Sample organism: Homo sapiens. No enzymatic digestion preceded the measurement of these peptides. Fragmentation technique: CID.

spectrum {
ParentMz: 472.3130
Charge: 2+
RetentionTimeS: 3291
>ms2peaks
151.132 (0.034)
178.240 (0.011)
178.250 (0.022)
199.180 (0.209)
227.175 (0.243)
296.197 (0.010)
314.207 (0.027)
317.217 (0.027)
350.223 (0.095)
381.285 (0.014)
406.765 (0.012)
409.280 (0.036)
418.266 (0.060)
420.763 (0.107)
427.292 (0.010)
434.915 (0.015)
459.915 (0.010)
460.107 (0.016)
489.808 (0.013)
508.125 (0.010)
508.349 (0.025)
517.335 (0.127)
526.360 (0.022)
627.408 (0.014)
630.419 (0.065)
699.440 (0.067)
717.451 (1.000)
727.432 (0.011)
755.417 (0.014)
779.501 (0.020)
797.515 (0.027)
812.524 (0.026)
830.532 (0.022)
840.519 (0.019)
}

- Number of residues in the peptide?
  Its length is 9 residues.

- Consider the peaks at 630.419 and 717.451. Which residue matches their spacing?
  A gap of 87.032 fits serine (S), residue mass 87.032.

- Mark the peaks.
  199.180 = a(2); 227.175 = b(2); 296.197 = b(3)-H2O; 314.207 = b(3); 317.217 = y(3); 350.223 = y(7)-H2O(2+); 406.765 = y(8)-H2O(2+); 409.280 = b(4)-H2O; 427.292 = b(4); 517.335 = y(5); 627.408 = b(6); 630.419 = y(6); 699.440 = y(7)-H2O; 717.451 = y(7); 779.501 = b(8)-H2O; 797.515 = b(8); 812.524 = y(8)-H2O; 830.532 = y(8)

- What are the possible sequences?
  {"LLSISLLGK": "almost certain"}

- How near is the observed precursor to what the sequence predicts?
  The deviation from the calculated m/z of 472.3130 is +0.1 ppm.

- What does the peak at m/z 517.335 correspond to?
  m/z 517.335 corresponds to y(5), i.e. the last 5 residues (SLLGK), charge 1+.

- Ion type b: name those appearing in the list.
  b2, b3, b4, b6 and b8.

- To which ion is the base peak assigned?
  mz=717.451; ion=y(7); description=the last 7 residues (SISLLGK), charge 1+